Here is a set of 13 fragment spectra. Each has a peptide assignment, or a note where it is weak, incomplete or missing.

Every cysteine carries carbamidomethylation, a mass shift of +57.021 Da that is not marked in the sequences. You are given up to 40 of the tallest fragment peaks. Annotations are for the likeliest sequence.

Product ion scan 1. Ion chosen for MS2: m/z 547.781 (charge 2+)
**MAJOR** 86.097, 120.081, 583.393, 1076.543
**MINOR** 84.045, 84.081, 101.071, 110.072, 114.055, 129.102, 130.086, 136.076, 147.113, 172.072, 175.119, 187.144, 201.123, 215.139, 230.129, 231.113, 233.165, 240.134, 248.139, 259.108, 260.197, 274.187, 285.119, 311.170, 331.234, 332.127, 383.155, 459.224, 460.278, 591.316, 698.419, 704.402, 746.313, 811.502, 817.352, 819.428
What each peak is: immonium L/I at 86.097, immonium F at 120.081, y1 at 147.113, y5 at 591.316, y1-18 at 129.102, immonium K-17 at 84.081, y1-17 at 130.086, y3 at 331.234, y7 at 819.428, immonium E-18 at 84.045, b7-18 at 817.352, a1 at 101.071, y4 at 460.278, y2 at 260.197, a2 at 248.139, internal-MEA at 332.127, b2-17 at 259.108, y6 at 704.402, b6-18 at 746.313
Proposed peptide: QFDIMEALK 99%
Modifications: none | Cleavages seen: 7 of 8 | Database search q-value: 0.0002 | Observed mass: 1093.547 Da

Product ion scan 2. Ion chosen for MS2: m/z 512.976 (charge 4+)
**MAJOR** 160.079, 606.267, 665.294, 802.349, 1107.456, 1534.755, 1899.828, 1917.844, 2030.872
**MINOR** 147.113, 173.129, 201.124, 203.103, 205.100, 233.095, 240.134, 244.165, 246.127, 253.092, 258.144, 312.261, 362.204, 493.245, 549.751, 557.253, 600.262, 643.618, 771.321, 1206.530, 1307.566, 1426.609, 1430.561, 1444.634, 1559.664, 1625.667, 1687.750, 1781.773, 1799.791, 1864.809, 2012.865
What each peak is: y17 at 1917.844, y6 at 665.294, y7 at 802.349, y17-18 at 1899.828, y10 at 1107.456, y16(3+) at 606.267, y1 at 147.113, y14 at 1559.664, y16-17 at 1799.791, a2 at 205.100, y4 at 493.245, y11 at 1206.530, y15 at 1687.750, y12 at 1307.566, y13-18 at 1426.609, b2 at 233.095, internal-TV-28 at 173.129, y14-18(2+) at 771.321, internal-DH at 253.092, b10-18(2+) at 549.751, y13 at 1444.634, internal-TV at 201.124, y2-17 at 258.144, y3 at 362.204
Proposed peptide: MTEKDHTVSSMHGDMSQK 99%
Modifications: none | Cleavages seen: 13 of 17 | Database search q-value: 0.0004 | Observed mass: 2047.875 Da

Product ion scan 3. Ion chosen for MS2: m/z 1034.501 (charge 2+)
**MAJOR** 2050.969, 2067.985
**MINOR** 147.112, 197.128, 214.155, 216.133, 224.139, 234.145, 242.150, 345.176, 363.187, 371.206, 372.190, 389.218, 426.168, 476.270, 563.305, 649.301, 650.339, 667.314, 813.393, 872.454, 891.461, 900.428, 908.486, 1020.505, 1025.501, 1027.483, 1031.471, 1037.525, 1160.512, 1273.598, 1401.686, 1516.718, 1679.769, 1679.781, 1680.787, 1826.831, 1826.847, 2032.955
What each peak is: p at 2067.985, y2 at 234.145, p-18(2+) at 1025.501, y17 at 1826.847, b3 at 389.218, b2 at 242.150, a2 at 214.155, b2-18 at 224.139, b3-17 at 372.190, y1 at 147.112, y2-18 at 216.133, b3-18 at 371.206, y16 at 1679.781
Proposed peptide: QLFVEFEGEQGIDEGGVSK 60% / another sequence or form 40%
Observed mass: 2066.987 Da

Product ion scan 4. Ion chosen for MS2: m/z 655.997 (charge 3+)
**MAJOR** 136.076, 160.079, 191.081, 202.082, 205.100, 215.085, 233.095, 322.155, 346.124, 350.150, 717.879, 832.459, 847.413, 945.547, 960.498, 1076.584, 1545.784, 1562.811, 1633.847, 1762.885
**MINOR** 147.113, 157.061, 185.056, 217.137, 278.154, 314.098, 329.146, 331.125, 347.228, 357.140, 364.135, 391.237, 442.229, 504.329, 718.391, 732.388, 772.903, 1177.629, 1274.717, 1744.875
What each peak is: no ion series assigned
Proposed peptide: unassigned
Observed mass: 1964.969 Da

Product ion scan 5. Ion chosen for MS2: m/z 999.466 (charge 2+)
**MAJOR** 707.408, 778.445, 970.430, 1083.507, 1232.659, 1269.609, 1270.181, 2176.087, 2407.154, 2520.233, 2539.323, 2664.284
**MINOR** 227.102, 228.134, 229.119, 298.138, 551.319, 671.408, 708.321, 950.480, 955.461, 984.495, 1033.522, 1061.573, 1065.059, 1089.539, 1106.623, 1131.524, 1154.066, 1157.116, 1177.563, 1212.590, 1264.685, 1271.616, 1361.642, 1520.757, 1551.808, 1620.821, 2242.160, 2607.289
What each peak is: no ion series assigned
Proposed peptide: unassigned
Observed mass: 1996.917 Da

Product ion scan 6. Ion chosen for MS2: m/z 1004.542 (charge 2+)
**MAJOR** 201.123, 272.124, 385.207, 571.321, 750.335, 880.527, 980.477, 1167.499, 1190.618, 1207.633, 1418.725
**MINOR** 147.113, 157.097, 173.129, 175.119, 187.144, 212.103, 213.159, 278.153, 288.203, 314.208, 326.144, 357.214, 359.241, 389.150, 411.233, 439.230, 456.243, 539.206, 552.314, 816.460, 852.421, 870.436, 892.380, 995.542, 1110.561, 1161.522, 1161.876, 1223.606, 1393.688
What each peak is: no ion series assigned
Proposed peptide: unidentified
Observed mass: 2007.069 Da

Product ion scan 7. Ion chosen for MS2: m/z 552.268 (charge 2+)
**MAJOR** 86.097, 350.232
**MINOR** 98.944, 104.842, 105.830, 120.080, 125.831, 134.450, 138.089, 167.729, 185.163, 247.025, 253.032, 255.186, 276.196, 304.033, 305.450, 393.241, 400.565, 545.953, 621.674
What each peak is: no ion series assigned
Proposed peptide: unknown
Observed mass: 1102.521 Da

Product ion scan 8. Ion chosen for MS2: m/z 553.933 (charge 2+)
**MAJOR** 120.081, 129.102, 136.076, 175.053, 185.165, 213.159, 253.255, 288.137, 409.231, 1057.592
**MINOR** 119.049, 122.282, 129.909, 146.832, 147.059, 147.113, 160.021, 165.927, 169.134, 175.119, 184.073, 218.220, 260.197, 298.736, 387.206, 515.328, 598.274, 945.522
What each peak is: no ion series assigned
Proposed peptide: no reliable match
Observed mass: 1105.851 Da

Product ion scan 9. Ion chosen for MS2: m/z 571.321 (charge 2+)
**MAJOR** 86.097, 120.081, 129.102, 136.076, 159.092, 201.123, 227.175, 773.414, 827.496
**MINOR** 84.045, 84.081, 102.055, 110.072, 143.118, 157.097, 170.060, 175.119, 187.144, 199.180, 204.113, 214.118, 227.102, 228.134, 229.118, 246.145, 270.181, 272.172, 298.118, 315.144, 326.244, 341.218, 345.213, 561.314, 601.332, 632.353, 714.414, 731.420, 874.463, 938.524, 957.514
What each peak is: no ion series assigned
Proposed peptide: no peptide assigned
Observed mass: 1140.627 Da

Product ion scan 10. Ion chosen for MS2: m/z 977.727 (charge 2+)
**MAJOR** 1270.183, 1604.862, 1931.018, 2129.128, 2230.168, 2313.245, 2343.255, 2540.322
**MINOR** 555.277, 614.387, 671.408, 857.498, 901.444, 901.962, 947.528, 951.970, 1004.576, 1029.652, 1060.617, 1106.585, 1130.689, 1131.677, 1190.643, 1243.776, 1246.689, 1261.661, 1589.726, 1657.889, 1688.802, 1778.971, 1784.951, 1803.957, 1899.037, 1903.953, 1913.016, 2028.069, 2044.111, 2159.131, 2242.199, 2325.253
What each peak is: no ion series assigned
Proposed peptide: not identified
Observed mass: 1953.439 Da

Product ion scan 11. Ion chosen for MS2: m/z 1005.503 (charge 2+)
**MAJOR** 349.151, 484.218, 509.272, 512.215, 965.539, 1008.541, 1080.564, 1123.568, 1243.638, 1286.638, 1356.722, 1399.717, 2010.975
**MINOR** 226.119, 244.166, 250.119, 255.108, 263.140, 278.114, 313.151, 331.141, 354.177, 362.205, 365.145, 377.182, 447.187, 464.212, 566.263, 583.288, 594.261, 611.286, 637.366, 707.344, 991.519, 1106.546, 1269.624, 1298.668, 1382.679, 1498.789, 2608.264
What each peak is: b11 at 1286.638, y5 at 509.272, b11-17 at 1269.624, y7-17 at 707.344
Proposed peptide: IYQVPM(ox)VDLPNTNGGFTK 35% / another sequence or form 65%
Observed mass: 2008.991 Da

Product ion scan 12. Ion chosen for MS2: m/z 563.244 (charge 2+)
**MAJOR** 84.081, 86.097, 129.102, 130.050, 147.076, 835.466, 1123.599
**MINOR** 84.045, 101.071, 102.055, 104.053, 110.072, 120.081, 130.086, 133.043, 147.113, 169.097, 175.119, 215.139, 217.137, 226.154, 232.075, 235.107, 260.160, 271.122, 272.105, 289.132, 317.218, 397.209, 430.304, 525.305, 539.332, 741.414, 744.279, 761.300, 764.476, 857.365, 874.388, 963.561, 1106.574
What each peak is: no ion series assigned
Proposed peptide: unidentified
Observed mass: 1124.473 Da

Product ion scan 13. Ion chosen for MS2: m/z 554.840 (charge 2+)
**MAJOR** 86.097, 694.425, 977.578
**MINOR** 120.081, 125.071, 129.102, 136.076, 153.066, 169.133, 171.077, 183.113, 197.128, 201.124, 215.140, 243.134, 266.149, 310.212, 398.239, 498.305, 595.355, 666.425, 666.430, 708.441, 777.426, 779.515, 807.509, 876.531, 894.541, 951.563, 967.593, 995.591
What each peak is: no ion series assigned
Proposed peptide: not identified
Observed mass: 1107.665 Da

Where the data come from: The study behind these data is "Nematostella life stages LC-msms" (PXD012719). The sample was obtained from Nematostella vectensis. The study compares proteomes, especially toxin abundances, across life stages of the sea anemone Nematostella vectensis. Unfertilized eggs (4 replicates) were re-run separately from other stages to avoid carry-over of abundant adult toxins, and one adult female sample was re-run for comparability with the earlier dataset. Proteolysis was carried out with trypsin. Recorded on Q Exactive. Multiply charged fragments may be listed at their singly charged m/z, since the data were charge-deconvoluted.